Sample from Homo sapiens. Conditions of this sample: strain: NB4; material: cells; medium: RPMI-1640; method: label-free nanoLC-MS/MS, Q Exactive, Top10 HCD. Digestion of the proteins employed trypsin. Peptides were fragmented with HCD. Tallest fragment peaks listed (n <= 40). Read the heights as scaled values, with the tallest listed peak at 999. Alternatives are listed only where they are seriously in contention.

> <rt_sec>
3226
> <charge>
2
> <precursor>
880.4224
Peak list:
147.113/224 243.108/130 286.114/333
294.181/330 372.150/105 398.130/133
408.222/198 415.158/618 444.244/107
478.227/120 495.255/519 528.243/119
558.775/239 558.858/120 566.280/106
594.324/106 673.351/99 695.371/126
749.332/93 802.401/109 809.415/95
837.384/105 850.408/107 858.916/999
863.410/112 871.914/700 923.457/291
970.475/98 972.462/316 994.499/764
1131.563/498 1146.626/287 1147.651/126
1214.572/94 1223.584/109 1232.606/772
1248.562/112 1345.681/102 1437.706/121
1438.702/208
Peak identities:
| m/z | ion |
|---|---|
| 147.113 | y1 |
| 294.181 | y2 |
| 408.222 | y3 |
| 495.255 | y4 |
| 594.324 | y5 |
| 695.371 | y6 |
| 809.415 | y7 |
| 923.457 | y8 |
| 994.499 | y9 |
| 1131.563 | y10 |
| 566.280 | y10²⁺ |
| 1232.606 | y11 |
| 1345.681 | y12 |
| 673.351 | y12²⁺ |
| 286.114 | b2 |
| 415.158 | b3 |
| 528.243 | b4 |
| 837.384 | b7 |
| 478.227 | y4-NH3 |
| 398.130 | b3-NH3 |
| 1248.562 | b11-NH3 |
| 871.914 | parent-NH3²⁺ |
First choice: (carb)-NQQ(deam)ITHANNTVSNFK (fairly high, 95%)
Calculated monoisotopic mass: 1758.8285 Da
Precursor error: +1.0 ppm
Explained intensity: 65%
Backbone bonds with an ion: 13 of 14
Taxon: Homo sapiens
Measured neutral mass: 1758.830 Da